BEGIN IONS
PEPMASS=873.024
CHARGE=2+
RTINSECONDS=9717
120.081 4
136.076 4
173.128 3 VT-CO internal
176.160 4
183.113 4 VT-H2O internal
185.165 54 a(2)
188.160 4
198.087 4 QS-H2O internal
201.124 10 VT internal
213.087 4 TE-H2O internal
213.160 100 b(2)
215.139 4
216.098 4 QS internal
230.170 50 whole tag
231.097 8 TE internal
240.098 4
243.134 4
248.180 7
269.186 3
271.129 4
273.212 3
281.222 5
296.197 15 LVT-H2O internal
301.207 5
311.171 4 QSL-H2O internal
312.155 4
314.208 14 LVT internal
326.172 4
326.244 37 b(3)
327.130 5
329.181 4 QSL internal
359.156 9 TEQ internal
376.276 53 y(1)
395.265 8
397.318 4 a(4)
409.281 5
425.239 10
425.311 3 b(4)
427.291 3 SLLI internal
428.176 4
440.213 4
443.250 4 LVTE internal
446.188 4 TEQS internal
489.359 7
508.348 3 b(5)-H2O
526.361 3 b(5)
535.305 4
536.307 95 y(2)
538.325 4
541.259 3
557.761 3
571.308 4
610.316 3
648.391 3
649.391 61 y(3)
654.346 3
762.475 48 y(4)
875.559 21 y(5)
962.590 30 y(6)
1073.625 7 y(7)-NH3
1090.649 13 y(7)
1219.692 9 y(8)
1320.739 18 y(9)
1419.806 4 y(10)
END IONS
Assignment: LVLVTEQSLLIC[Carbamidomethyl]K[TMT6plex] - secure
Formula: C76[13C]4H142N17[15N]O22S
Monoisotopic mass: 1744.0371 Da
Intensity explained: 84%
Backbone bonds with an ion: 11 of 12
From protein: Tumor protein p63-regulated gene 1-like protein (TPRG1L, Q5T0D9)
Measured neutral mass: 1744.033 Da

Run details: Source species: Homo sapiens. Experimental condition: material: lung tissue; clinical group: never-smoker lung adenocarcinoma without EGFR or ALK alteration; extract: tryptic peptides, high-pH reversed-phase fraction, global proteome; fraction: 10. Digested with trypsin. The instrument was Q Exactive, and the fragmentation method was HCD.